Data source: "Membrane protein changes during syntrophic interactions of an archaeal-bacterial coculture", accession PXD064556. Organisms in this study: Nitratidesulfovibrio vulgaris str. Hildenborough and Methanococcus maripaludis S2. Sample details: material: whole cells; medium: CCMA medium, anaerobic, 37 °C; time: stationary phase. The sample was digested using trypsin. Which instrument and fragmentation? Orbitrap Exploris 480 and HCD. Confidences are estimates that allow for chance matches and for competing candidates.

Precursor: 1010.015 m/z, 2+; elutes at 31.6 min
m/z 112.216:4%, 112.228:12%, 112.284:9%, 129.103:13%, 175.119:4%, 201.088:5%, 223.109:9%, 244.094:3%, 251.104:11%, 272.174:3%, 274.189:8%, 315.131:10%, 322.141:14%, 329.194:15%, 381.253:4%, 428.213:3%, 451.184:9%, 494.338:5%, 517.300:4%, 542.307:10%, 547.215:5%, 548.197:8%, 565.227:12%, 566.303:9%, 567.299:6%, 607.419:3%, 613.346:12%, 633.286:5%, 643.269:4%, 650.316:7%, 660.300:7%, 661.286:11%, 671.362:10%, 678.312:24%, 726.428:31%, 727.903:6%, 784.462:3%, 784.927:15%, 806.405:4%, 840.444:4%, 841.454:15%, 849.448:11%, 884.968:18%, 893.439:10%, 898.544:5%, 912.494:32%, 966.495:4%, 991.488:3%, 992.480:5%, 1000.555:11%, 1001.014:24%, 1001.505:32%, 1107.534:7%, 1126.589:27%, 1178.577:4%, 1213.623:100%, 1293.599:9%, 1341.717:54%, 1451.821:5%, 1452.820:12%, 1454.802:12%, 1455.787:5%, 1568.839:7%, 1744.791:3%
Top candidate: SYAENLKSDVADLANVGPR
Reliability: 99%
Modifications: none; Formula: C86H139N25O31; Calculated mass: 2018.0069 Da; Explained intensity: 82%; Bonds covered: 16 of 18; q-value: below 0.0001; Protein: Probable cytosol aminopeptidase (pepA, Q72F03); Protein's organism: Nitratidesulfovibrio vulgaris
Fragment assignments: {"y12": 1213.623, "y13": 1341.717, "y9": 912.494, "precursor-NH3(2+)": 1001.505, "y7": 726.428, "y11": 1126.589, "b6": 678.312, "precursor-H2O(2+)": 1001.014, "y17(2+)": 884.968, "y3": 329.194, "y15(2+)": 784.927, "y8": 841.454, "b3": 322.141, "y14": 1454.802, "y6": 613.346, "b5": 565.227, "b2": 251.104, "b6-NH3": 661.286, "y16(2+)": 849.448, "b8": 893.439, "y13(2+)": 671.362, "y5": 542.307, "internal AEN": 315.131, "b4": 451.184, "b12": 1293.599, "a2": 223.109, "b5-NH3": 548.197, "b6-H2O": 660.300, "a6": 650.316, "b10": 1107.534, "y15": 1568.839, "y14(2+)": 727.903, "internal AE": 201.088, "b5-H2O": 547.215, "y1": 175.119, "b11": 1178.577, "b7": 806.405, "y16-H2O(2+)": 840.444, "y18(2+)": 966.495, "internal EN": 244.094, "y2": 272.174, "internal AENL": 428.213}